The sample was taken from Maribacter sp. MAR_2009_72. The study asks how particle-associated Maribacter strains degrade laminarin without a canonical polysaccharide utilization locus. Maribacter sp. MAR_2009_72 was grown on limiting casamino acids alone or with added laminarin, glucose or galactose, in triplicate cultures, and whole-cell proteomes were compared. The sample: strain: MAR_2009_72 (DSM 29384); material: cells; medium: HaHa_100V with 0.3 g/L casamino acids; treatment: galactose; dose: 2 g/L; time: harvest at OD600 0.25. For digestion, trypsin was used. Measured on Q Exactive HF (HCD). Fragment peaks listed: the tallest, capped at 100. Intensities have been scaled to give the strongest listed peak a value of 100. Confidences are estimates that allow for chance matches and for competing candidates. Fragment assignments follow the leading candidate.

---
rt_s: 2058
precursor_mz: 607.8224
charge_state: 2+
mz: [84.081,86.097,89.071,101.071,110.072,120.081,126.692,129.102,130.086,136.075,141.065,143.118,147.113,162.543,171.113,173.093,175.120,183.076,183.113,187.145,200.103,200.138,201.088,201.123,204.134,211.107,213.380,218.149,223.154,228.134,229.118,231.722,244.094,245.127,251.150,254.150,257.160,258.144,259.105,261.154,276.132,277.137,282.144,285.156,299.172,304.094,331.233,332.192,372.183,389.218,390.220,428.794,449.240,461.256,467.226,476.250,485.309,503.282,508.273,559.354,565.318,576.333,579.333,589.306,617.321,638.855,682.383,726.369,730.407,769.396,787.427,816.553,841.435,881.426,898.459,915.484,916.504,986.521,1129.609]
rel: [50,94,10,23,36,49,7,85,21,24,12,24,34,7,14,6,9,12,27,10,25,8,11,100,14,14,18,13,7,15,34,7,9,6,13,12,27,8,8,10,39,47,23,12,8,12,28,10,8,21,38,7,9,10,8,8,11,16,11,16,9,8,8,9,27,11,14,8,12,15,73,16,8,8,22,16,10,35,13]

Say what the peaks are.
y1 +K	147.113
y4 +LNE	503.282
y5 +N	617.321
y6 +L	730.407
y7 +G	787.427
y8 +Q	915.484
y9 +A	986.521
b2 +EV	229.118
y1-H2O	129.102
y1-NH3	130.086
y2-H2O	258.144
y3-H2O	372.183
y8-NH3	898.459
y8-H2O++	449.240
b2-H2O	211.107
b3-H2O	282.144
b5-H2O	467.226
a2	201.123
int GLN	285.156
int VAQ	299.172
K-NH3 immonium	84.081
L/I immonium	86.097
Q immonium	101.071

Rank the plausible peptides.
EVAQGLNLNEK
Assignment confidence: secure

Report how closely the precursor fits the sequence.
The theoretical value, m/z 607.8224, yields a relative error of 0.0 ppm.

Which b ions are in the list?
b2.